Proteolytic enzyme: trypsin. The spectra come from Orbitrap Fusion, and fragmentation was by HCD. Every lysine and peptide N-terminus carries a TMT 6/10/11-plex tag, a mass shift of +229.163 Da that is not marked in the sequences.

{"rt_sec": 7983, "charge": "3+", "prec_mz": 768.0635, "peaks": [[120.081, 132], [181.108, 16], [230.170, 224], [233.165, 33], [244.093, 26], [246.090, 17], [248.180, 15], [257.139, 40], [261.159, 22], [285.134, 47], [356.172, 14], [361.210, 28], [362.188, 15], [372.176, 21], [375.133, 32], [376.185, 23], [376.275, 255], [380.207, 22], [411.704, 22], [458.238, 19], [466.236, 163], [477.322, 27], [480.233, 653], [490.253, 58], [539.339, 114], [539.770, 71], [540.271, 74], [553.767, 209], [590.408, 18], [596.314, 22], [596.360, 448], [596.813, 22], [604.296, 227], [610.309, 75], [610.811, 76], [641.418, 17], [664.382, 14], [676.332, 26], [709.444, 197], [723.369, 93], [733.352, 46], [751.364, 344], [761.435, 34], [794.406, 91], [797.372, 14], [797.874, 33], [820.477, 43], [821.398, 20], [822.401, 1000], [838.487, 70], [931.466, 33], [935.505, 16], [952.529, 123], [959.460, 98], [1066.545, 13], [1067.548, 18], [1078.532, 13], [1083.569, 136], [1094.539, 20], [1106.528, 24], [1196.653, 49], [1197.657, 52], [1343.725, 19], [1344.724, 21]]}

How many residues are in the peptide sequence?
15 residues long.

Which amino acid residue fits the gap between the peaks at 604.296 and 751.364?
The interval measures 147.068 and matches phenylalanine (F), residue mass 147.068.

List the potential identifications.
MENFAHFIMNEIGYK
Assignment confidence: 99%

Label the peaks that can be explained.
376.28 -> y1 | 539.34 -> y2 | 596.36 -> y3 | 709.44 -> y4 | 838.49 -> y5 | 952.53 -> y6 | 1083.57 -> y7 | 1196.65 -> y8 | 1343.73 -> y9 | 361.21 -> b1 | 490.25 -> b2 | 604.30 -> b3 | 751.36 -> b4 | 822.40 -> b5 | 959.46 -> b6 | 480.23 -> b6²⁺ | 1106.53 -> b7 | 553.77 -> b7²⁺ | 610.31 -> b8²⁺ | 797.37 -> b11²⁺ | 820.48 -> y5-H2O | 935.51 -> y6-NH3 | 1066.55 -> y7-NH3 | 733.35 -> b4-H2O | 723.37 -> a4 | 794.41 -> a5 | 931.47 -> a6 | 1078.53 -> a7 | 233.17 -> int(FI-CO) | 244.09 -> int(EN) | 246.09 -> int(MN) | 257.14 -> int(HF-CO) | 261.16 -> int(FI) | 285.13 -> int(HF) | 356.17 -> int(FAH) | 375.13 -> int(MNE) | 120.08 -> immonium F | 230.17 -> intact tag | 610.81 -> b8²⁺+i | 1067.55 -> y7-NH3+i | 1197.66 -> y8+i | 1344.72 -> y9+i

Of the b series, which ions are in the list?
b1, b2, b3, b4, b5, b6, b7, b8 and b11.

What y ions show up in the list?
y1, y2, y3, y4, y5, y6, y7, y8 and y9.

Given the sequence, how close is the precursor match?
Error -0.2 ppm vs. calculated m/z 768.0637.